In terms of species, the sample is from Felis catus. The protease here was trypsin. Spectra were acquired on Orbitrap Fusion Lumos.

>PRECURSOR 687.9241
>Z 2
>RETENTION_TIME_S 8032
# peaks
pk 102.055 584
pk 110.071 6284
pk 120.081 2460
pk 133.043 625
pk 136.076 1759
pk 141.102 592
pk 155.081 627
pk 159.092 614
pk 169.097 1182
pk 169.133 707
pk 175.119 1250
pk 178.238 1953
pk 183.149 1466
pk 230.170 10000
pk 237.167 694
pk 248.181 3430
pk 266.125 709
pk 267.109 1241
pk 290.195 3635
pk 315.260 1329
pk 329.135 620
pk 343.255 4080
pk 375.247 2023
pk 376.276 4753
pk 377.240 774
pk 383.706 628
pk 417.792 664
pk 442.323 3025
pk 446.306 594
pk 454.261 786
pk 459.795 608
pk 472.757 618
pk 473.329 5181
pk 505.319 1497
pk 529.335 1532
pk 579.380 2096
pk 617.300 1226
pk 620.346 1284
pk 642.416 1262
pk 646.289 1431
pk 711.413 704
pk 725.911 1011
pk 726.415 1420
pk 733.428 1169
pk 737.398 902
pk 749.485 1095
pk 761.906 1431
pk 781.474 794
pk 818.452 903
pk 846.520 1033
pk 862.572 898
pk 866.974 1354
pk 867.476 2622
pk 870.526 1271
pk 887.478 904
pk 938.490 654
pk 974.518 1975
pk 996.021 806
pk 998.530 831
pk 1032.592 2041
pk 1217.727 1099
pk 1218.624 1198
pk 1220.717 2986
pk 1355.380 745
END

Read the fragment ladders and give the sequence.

The 2+ precursor ion, m/z 687.9241, has neutral mass 1373.834 Da.

From the C-terminus, the y series, with water plus one proton (19.018) as its origin:
y1 376.276: +357.258 = K(+229.16)
y2 505.319: +129.043 = E
y4 733.428: +228.109 = perhaps D + L/I, or E + V, or M + P (order unknown)
y5 846.520: +113.092 = L/I
y6 1032.592: +186.072 = W
Taking the last y ion from MH+ leaves 342.25 = L/I with the terminal +229.16

b ladder, starting at 1.007 for a proton, read from the N-terminus:
b1 343.255: +342.248 = L/I with the terminal +229.16
b2 529.335: +186.080 = W
b3 642.416: +113.081 = L/I
b5 870.526: +228.110 = perhaps D + L/I, or E + V, or M + P (order unknown)
Delta mass, final b ion to full peptide (MH+ minus water): 486.30 = perhaps E + K(+229.16) (order unknown)

Partial sequence: [+229.1629]-LWL[228.110 Da]EK[+229.1629]. L is written for L/I.

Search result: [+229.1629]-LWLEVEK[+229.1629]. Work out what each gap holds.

Gap 228.110 -> EV (228.111)
Total: 1373.832 Da calculated, 1373.834 Da from the precursor.

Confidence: good, 95%
Identified fragments: 376.276 is y1, 505.319 is y2, 733.428 is y4, 846.520 is y5, 1032.592 is y6, 343.255 is b1, 529.335 is b2, 642.416 is b3, 870.526 is b5, 315.260 is a1, 102.055 is immonium E, 159.092 is immonium W, 230.170 is whole tag